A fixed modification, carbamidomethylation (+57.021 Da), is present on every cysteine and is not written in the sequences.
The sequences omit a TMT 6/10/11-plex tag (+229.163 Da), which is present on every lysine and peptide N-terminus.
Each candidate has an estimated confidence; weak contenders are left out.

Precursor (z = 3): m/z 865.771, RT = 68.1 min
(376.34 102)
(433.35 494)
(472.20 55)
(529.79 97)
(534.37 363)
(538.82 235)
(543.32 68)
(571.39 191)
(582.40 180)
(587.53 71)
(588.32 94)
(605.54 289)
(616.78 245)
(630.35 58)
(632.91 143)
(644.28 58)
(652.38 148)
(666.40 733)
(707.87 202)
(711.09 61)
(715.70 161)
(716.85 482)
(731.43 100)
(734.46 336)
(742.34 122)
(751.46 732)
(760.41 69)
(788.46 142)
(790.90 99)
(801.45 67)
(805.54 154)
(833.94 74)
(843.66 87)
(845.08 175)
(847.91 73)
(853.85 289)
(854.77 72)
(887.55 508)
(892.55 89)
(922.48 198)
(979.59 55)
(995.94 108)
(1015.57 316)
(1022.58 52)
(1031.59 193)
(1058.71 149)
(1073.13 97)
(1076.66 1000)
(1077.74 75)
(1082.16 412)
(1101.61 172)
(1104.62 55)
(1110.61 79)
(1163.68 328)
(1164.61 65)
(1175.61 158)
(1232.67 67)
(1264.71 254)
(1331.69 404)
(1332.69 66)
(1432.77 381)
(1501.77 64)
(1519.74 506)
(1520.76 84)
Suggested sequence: QDSDLVQCGVTSPSSAEATGK, almost certain
Chemical formula: C101[13C]8H181N27[15N]2O41S | Share of listed intensity explained: 83% | Cleavages seen: 16 of 20 | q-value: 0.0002 | Measured neutral mass: 2594.291 Da
Fragment matches: 1076.66 [y9], 666.40 [b10++], 751.46 [b12-H2O++], 887.55 [b6], 1519.74 [b12], 433.35 [y2], 716.85 [b11++], 1082.16 [b19++], 1331.69 [b10], 1432.77 [b11], 534.37 [y3], 734.46 [y5], 1163.68 [y10], 1015.57 [b7], 605.54 [y4], 1264.71 [y11], 538.82 [y9++], 707.87 [b11-H2O++], 922.48 [b16-H2O++], 1031.59 [b18++], 582.40 [y10++], 1101.61 [b20-H2O++], 1175.61 [b8], 805.54 [y6], 1058.71 [y9-H2O], 632.91 [y11++], 788.46 [b5], 995.94 [b17++], 376.34 [y1], 790.90 [y14++], 1073.13 [b19-H2O++], 588.32 [y4-NH3 or b8++], 892.55 [y7], 843.66 [b14-H2O++], 1520.76 [b12 13C], 1077.74 [y9 13C], 587.53 [y4-H2O], 543.32 [b3-NH3], 1232.67 [b9], 1332.69 [b10 13C], 1164.61 [y10 13C], 1501.77 [b12-H2O], 711.09 [y13++], 979.59 [y8], 1022.58 [b18-H2O++]

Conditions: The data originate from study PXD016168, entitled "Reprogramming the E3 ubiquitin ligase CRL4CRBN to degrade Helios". The specimen is from Homo sapiens. The sample: run type: fraction series; strain: Jurkat; material: cells; health: T-cell acute lymphoblastic leukemia cell line; time: 4 hours; tmt channels: vehicle (DMSO) x3, ALV1 1 µM, ALV2 1 µM; fraction: 22. Protein cleavage by trypsin. Instrument = Orbitrap Fusion Lumos; fragmentation = CID. Fragment m/z values are accurate only to about 0.5.